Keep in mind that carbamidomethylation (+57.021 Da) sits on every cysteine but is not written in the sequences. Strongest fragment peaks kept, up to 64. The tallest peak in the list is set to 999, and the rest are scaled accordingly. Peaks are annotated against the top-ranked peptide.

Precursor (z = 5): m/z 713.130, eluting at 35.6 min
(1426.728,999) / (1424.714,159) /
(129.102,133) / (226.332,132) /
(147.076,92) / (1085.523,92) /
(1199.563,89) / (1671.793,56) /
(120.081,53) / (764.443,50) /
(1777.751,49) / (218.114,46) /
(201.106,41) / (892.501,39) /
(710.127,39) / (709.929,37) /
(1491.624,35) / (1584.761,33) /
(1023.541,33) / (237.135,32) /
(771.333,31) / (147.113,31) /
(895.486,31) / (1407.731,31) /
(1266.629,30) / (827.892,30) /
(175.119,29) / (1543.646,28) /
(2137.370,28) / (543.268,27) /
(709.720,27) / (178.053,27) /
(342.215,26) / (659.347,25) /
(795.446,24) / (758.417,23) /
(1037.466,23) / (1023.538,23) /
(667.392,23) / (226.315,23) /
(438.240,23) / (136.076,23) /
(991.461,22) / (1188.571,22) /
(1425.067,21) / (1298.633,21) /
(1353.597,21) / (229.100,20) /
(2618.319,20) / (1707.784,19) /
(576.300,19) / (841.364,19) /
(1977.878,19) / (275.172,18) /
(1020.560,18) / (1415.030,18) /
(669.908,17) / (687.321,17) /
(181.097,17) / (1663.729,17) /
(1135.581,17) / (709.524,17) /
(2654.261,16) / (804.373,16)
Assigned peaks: immonium F at 120.081, y1 at 147.076, a2 at 201.106, y2 at 218.114, b2 at 229.100, b10++ at 576.300, int(PRKDAV) at 667.392, p-H2O^5 at 709.524, p-NH3^5 at 709.720, y8 at 771.333, b15-NH3++ at 827.892, b8 at 895.486, b9 at 1023.541, b11 at 1266.629, y14 at 1491.624, b14 at 1584.761, b15 at 1671.793, y17 at 1777.751, y19 at 1977.878
Peptide call: MPPRKDAVQQDGFNSLNTAHTTEN(deam)HGTGNHSAQ (prob. 45%); alternatively MPPRKDAVQQDGFNSLN(deam)TAHTTENHGTGNHSAQ (prob. 15%); alternatively MPPRKDAVQQDGFNSLNTAHTTENHGTGNHSAQ as its M+1 isotope (prob. 10%); alternatively MPPRKDAVQQDGFNSLNTAHTTENHGTGN(deam)HSAQ (prob. 5%)

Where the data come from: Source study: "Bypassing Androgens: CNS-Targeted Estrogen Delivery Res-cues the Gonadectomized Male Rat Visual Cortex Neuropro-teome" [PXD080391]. Source species: Rattus norvegicus. Recorded for this sample: strain: Brown Norway; material: visual cortex; treatment: orchiectomy. Digestion: trypsin. MS instrument: Orbitrap Exploris 480.